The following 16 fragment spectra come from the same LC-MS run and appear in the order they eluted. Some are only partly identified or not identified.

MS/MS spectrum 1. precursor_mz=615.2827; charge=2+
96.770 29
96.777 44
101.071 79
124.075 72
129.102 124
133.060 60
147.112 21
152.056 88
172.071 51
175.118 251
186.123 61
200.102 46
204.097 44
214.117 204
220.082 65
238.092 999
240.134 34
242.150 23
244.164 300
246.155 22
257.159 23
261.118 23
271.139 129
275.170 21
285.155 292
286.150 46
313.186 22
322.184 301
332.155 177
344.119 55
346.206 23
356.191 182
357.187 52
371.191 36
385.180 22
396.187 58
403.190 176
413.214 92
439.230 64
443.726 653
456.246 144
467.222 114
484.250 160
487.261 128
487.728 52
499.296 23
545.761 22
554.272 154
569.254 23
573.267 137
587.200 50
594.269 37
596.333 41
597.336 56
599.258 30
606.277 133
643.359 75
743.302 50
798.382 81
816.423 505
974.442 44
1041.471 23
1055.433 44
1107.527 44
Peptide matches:
- [+57.0215]-GGGDAGDRPSGAR (possible, 60%)
- GGGD[+57.0215]AGDRPSGAR (unlikely, 10%)
Measured neutral mass: 1228.551 Da
Assigned peaks for the leading candidate: b2 = 172.071, y1 = 175.118, y2 = 246.155, y3-17 = 286.150, y6^2+ = 322.184, b4 = 344.119, y9^2+ = 443.726, y5 = 487.261, b7 = 587.200, precursor-18^2+ = 606.277, y6 = 643.359, b8 = 743.302, y8-17 = 798.382, y11-17 = 1041.471

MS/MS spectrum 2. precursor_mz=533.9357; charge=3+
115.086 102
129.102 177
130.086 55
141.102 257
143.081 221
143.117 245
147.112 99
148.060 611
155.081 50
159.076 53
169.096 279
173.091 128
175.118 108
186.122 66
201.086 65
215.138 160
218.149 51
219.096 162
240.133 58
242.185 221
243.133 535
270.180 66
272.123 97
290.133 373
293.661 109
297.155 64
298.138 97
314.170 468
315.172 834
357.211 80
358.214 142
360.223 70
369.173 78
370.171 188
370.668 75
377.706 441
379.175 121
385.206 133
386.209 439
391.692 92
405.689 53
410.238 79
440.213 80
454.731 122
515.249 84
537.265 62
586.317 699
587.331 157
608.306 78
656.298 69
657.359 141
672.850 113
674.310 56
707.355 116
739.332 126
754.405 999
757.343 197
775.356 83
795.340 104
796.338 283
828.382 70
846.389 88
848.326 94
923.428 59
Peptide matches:
- ADK[+57.0215]SAGSTAPAPEAAAK (possible, 45%)
- AD[+57.0215]KSAGSTAPAPEAAAK (unlikely, 5%)
- [+57.0215]-ADKSAGSTAPAPEAAAK (unlikely, 5%)
Measured neutral mass: 1598.785 Da
Assigned peaks for the leading candidate: y1-18 = 129.102, y1-17 = 130.086, y1 = 147.112, a2 = 159.076, y2 = 218.149, internal APA = 240.133, internal EAA = 272.123, y6^2+ = 293.661, internal APE = 298.138, y4 = 360.223, internal APEA = 369.173, y8^2+ = 377.706, b8-18^2+ = 379.175, internal PEAAA = 440.213, internal PAPEAA = 537.265, y6 = 586.317, b7-18 = 656.298, y7 = 657.359, b7 = 674.310, y8 = 754.405, b8-18 = 757.343, b8 = 775.356, b9-18 = 828.382, b9 = 846.389

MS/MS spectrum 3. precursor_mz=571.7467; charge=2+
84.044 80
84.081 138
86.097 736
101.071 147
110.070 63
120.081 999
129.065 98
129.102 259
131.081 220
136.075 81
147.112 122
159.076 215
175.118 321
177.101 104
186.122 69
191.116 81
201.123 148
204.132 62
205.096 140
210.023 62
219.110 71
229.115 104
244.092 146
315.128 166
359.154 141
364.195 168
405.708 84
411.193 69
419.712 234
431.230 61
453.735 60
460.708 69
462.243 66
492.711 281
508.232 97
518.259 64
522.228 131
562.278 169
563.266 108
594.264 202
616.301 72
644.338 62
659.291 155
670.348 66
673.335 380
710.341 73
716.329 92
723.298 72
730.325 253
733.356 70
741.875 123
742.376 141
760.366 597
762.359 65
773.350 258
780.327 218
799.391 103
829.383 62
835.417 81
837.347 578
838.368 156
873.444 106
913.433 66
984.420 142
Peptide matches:
- SAFGGESM[+15.9949]ANR (confident, 99%)
Mods: oxidation on M8; Formula: C45H71N15O18S; Bond coverage: 5 of 10; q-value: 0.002; Measured neutral mass: 1141.479 Da
Assigned peaks: imm. E-18 = 84.044, imm. F = 120.081, a2 = 131.081, b2 = 159.076, y1 = 175.118, internal GGE = 244.092, y9^2+ = 492.711, y5 = 594.264, y7-64 = 716.329, y8-64 = 773.350, y7 = 780.327, y8 = 837.347, y9 = 984.420

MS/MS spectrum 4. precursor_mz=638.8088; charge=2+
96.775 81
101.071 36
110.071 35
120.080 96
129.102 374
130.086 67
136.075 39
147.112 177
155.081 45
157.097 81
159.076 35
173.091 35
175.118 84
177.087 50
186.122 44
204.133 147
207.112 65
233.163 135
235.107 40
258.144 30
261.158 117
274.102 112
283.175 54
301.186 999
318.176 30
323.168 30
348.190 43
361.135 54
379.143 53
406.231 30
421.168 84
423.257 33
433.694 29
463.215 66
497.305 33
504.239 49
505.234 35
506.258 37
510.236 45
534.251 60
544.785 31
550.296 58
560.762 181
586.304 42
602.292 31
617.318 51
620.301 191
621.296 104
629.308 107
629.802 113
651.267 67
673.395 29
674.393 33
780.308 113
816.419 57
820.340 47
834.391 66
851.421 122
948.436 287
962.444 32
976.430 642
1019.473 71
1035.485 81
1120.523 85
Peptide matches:
- GVTGQADEPVPGK and a sodium ion in place of a proton (+21.982 Da), position not fixed by the fragments (probable, 90%)
Measured neutral mass: 1275.603 Da
Assigned peaks: imm. Q = 101.071, a2 = 129.102, y1-17 = 130.086, y1 = 147.112, internal PG = 155.081, b2 = 157.097, internal TG = 159.076, y2-18 = 186.122, y2 = 204.133, b3 = 258.144, y3-18 = 283.175, y3 = 301.186, y5 = 497.305, y10^2+ = 510.236, y11^2+ = 560.762, precursor-18^2+ = 629.802, b8 = 780.308, y8 = 834.391, a10 = 948.436, y9 = 962.444, b10 = 976.430, y10 = 1019.473, y11 = 1120.523

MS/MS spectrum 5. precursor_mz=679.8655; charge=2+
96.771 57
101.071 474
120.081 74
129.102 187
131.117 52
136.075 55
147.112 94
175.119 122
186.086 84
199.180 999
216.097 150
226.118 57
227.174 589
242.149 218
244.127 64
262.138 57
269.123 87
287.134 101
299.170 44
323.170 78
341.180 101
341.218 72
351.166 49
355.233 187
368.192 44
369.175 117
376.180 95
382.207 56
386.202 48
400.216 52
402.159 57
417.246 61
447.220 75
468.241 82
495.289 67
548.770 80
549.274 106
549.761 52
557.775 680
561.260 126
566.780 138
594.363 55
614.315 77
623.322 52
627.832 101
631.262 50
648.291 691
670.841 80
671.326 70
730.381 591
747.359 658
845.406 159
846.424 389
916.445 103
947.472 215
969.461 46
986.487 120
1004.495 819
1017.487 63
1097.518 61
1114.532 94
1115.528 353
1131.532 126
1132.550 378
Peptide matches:
- IQGLSLSLE[+57.0215]ADR (unlikely, 20%)
- IQGLSLSLEAD[+57.0215]R (unlikely, 20%)
Measured neutral mass: 1357.716 Da
Assigned peaks for the leading candidate: imm. Q = 101.071, y1 = 175.119, b2 = 242.149, b3 = 299.170, b6-18 = 594.363, y11-18^2+ = 614.315, y11^2+ = 623.322, y6 = 747.359, y8 = 947.472

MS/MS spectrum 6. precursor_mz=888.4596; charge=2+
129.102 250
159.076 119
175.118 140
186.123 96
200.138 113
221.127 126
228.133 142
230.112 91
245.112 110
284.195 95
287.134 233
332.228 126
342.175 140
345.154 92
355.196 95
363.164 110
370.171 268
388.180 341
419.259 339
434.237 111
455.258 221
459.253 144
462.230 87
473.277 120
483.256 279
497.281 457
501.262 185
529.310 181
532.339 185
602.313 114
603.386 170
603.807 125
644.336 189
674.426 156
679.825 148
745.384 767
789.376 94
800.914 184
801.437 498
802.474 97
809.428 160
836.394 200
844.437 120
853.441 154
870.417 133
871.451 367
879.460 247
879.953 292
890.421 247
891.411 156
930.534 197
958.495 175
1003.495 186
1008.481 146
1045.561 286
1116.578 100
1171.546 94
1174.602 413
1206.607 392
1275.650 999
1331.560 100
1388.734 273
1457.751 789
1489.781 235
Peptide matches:
- SAQTLTEDQQAALSK[+57.0215]K (likely, 70%)
Measured neutral mass: 1774.905 Da
Assigned peaks: y1-18 = 129.102, b2 = 159.076, internal QT = 230.112, b3 = 287.134, y2 = 332.228, b4-18 = 370.171, b4 = 388.180, y3 = 419.259, b5-18 = 483.256, b5 = 501.262, y4 = 532.339, b6 = 602.313, y5 = 603.386, y14-17^2+ = 800.914, y7 = 802.474, y14^2+ = 809.428, precursor-18^2+ = 879.460, y8 = 930.534, y9 = 1045.561, y10 = 1174.602, y11 = 1275.650, y12 = 1388.734, y13 = 1489.781

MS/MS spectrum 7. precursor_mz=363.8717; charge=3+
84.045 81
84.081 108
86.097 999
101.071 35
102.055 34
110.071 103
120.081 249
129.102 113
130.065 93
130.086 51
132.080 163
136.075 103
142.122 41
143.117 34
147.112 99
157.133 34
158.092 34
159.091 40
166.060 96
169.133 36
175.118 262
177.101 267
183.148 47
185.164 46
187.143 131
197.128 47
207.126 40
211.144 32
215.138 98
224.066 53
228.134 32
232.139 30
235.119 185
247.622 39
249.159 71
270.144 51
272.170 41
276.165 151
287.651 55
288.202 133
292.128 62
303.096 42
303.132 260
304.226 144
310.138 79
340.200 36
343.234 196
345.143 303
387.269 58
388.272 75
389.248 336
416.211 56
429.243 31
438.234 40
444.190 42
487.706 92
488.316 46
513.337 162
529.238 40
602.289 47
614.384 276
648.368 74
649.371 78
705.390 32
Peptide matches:
- TK[+57.0215]EWVITR (unlikely, 35%)
- [+57.0215]-TKEWVITR (unlikely, 35%)
Measured neutral mass: 1088.593 Da
Assigned peaks for the leading candidate: imm. E-18 = 84.045, imm. L/I = 86.097, imm. E = 102.055, y1-17 = 158.092, imm. W = 159.091, y1 = 175.118, b2-17 = 270.144, y2 = 276.165, y3 = 389.248, b3 = 416.211, y4 = 488.316, b4 = 602.289

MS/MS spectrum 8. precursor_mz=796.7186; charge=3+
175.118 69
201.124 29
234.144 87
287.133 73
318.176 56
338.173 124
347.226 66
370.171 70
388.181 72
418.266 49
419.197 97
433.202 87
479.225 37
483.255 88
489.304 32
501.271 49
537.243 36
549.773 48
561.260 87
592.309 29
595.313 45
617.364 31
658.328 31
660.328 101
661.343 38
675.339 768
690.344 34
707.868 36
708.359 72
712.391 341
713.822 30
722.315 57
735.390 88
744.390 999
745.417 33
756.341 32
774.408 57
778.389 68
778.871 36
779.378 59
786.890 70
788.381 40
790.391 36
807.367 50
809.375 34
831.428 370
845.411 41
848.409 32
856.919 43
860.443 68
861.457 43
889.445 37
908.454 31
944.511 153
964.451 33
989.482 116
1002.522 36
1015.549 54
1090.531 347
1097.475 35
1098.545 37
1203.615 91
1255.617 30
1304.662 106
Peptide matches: no peptide assigned
Measured neutral mass: 2387.134 Da

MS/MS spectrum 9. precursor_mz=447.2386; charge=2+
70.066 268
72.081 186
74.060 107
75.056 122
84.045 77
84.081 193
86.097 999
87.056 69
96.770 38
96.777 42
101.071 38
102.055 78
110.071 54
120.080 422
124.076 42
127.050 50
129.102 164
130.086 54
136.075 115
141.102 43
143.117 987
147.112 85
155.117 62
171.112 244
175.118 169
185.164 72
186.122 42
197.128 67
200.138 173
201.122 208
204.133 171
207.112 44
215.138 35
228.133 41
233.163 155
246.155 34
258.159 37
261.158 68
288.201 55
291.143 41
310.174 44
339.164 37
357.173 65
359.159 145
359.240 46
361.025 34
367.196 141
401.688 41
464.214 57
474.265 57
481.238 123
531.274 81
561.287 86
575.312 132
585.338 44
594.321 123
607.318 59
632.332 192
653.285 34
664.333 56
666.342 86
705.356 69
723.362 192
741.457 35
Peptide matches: unidentified
Measured neutral mass: 892.463 Da

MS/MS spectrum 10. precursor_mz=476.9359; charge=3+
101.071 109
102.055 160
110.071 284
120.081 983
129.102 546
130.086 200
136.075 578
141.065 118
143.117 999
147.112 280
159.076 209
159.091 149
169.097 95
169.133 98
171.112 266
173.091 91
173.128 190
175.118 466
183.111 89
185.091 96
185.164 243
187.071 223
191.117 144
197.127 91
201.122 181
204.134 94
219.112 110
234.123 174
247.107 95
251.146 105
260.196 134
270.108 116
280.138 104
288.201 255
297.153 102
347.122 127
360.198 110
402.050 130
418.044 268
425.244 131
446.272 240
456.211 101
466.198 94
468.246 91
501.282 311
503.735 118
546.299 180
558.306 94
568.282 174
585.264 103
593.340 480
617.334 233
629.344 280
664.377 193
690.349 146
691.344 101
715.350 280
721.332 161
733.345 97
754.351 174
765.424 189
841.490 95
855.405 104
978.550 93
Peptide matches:
- GIAAHHAGVLPAWK isolated at M+1 (confident, 99%)
Mods: none; Formula: C67H102N20O15; Bond coverage: 6 of 13; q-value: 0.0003; Measured neutral mass: 1427.786 Da (M+1 peak)
Assigned peaks: imm. H = 110.071, y1-18 = 129.102, y1-17 = 130.086, a2 = 143.117, y1 = 147.112, imm. W = 159.091, b2 = 171.112, y4^2+ = 251.146, internal AAH = 280.138, y4 = 501.282, y10^2+ = 558.306, y12^2+ = 629.344, y8 = 841.490, y9 = 978.550

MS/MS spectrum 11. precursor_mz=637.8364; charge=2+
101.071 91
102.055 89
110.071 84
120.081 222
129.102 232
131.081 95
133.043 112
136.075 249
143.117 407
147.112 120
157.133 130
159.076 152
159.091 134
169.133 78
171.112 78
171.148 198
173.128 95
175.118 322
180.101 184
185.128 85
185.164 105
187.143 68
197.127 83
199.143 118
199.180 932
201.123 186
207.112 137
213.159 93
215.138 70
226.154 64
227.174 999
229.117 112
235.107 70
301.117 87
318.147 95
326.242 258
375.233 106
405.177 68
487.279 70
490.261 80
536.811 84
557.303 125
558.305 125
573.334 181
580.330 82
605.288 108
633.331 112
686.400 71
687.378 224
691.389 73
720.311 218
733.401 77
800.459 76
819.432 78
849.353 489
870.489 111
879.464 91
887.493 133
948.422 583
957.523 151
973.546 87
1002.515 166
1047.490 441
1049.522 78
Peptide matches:
- LLVVEDDDSIR isolated at M+1 (confident, 99%)
Mods: none; Formula: C54H92N14O21; Bond coverage: 8 of 10; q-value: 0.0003; Measured neutral mass: 1273.658 Da (M+1 peak)
Assigned peaks: imm. E = 102.055, internal VV-28 = 171.148, internal SI-28 = 173.128, y1 = 175.118, internal LV-28 = 185.164, internal VV = 199.143, a2 = 199.180, internal SI = 201.123, internal LV = 213.159, b2 = 227.174, internal VE = 229.117, b3 = 326.242, y3 = 375.233, y4 = 490.261, y5 = 605.288, y6 = 720.311, y7 = 849.353, y8 = 948.422, y9 = 1047.490

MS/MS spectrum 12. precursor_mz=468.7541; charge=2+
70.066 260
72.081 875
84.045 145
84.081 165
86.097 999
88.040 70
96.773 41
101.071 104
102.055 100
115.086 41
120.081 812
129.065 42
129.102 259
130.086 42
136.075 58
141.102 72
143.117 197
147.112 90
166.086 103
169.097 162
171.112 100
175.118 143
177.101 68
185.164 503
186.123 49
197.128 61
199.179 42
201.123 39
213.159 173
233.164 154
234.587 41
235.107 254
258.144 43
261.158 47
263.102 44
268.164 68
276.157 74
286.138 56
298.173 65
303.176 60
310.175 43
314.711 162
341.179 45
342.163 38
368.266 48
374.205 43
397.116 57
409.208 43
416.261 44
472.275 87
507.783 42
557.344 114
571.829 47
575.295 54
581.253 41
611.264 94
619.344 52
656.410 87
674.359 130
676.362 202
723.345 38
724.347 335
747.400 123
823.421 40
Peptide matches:
- LVLSDFN[+0.9840]K (likely, 70%)
Measured neutral mass: 935.494 Da
Assigned peaks: imm. V = 72.081, imm. K-17 = 84.081, imm. L/I = 86.097, imm. D = 88.040, imm. F = 120.081, y1-18 = 129.102, y1-17 = 130.086, y1 = 147.112, a2 = 185.164, internal LS = 201.123, b2 = 213.159, internal DF-28 = 235.107, internal DF = 263.102, y3 = 409.208, y5 = 611.264, y6 = 724.347, y7 = 823.421

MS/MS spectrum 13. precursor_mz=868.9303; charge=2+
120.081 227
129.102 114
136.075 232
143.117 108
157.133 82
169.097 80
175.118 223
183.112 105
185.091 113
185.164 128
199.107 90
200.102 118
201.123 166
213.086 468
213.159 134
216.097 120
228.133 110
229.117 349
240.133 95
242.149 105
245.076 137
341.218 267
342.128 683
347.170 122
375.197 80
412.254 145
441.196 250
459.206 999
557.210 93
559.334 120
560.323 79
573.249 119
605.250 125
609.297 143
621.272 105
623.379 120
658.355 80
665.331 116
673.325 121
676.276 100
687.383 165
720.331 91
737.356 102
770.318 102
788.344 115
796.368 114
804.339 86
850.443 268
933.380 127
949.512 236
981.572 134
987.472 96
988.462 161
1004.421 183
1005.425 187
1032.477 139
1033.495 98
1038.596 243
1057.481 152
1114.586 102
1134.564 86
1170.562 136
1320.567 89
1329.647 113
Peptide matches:
- VLQAFQYVQSNPDEV (confident, 99%)
Mods: none; Formula: C78H117N19O26; Bond coverage: 8 of 14; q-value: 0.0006; Measured neutral mass: 1735.846 Da
Assigned peaks: imm. F = 120.081, imm. Y = 136.075, a2 = 185.164, b2 = 213.159, y2-18 = 229.117, b3 = 341.218, internal PDE = 342.128, internal QAF = 347.170, b4 = 412.254, y4-18 = 441.196, y4 = 459.206, y5 = 573.249, b6 = 687.383, y7 = 788.344, b7 = 850.443, b8 = 949.512

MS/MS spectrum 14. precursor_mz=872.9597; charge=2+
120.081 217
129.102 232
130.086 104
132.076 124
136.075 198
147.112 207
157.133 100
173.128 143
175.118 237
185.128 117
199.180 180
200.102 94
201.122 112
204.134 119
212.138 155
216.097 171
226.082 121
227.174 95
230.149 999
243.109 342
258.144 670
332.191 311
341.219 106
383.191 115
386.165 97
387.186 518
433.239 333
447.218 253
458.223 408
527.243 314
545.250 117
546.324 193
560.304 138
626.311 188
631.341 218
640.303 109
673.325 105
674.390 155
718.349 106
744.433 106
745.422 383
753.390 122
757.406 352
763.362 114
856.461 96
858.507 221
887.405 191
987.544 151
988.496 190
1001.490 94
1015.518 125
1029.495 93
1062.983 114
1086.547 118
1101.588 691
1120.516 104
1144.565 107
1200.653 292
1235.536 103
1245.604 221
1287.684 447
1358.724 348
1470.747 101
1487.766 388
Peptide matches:
- [+57.0215]-SLEASVNELAQITGQK (possible, 60%)
Measured neutral mass: 1743.905 Da
Assigned peaks: y1-18 = 129.102, y1-17 = 130.086, y1 = 147.112, internal LA-28 = 157.133, internal LA = 185.128, internal AQ = 200.102, a2 = 230.149, b2 = 258.144, y3 = 332.191, b3 = 387.186, y4 = 433.239, b4 = 458.223, b5-18 = 527.243, b5 = 545.250, y5 = 546.324, b6-18 = 626.311, y7 = 745.422, y8 = 858.507, b8 = 887.405, y9 = 987.544, y10 = 1101.588, y11 = 1200.653, y12 = 1287.684, y13 = 1358.724, b14 = 1470.747, y14 = 1487.766

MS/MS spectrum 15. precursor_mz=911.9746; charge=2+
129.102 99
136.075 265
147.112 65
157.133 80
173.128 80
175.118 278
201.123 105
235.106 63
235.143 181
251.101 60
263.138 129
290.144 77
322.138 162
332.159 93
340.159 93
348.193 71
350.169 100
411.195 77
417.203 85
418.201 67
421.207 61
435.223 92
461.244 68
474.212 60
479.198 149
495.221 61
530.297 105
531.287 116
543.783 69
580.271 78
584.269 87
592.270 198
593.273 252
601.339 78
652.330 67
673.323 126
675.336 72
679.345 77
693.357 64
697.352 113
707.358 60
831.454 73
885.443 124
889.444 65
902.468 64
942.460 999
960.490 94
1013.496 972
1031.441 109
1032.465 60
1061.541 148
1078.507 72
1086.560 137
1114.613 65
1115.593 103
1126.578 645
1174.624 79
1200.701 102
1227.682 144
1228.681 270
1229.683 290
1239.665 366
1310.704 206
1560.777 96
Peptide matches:
- YVSYALLAGD[-18.0106]ASVLQDR (possible, 55%)
- YVSYALLAGDAS[-18.0106]VLQDR (unlikely, 30%)
Measured neutral mass: 1821.935 Da
Assigned peaks for the leading candidate: imm. Y = 136.075, y1 = 175.118, internal YA = 235.106, a2 = 235.143, internal SY = 251.101, b2 = 263.138, y2 = 290.144, internal SYA = 322.138, b3-18 = 332.159, internal YAL = 348.193, b3 = 350.169, y3 = 418.201, internal VSYA = 421.207, internal SYAL = 435.223, b4-18 = 495.221, y4 = 531.287, b5 = 584.269, b6-18 = 679.345, b6 = 697.352, y8 = 885.443, y9 = 942.460, y10 = 1013.496, y11 = 1126.578, y12 = 1239.665, y13 = 1310.704

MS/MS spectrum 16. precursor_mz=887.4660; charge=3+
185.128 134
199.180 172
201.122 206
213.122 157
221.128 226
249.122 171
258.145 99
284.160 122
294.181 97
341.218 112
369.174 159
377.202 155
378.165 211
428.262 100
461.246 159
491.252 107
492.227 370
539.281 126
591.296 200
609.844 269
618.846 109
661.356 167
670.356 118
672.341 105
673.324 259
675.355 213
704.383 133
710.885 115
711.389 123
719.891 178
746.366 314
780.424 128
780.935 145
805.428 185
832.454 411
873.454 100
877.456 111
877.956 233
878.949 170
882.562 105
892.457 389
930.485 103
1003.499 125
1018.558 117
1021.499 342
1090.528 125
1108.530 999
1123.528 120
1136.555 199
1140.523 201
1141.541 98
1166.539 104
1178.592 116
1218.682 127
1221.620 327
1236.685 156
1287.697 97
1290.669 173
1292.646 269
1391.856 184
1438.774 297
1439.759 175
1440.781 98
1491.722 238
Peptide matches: no peptide assigned
Measured neutral mass: 2659.376 Da

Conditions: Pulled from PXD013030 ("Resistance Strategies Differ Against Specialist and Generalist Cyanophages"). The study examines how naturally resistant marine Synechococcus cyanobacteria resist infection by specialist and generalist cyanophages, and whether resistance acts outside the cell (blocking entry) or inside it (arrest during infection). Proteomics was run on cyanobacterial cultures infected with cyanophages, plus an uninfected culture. Sample conditions: organism: Synechococcus; treatment: cyanophage infection. Proteolytic enzyme: trypsin. Note that the data were acquired on Q Exactive with HCD fragmentation.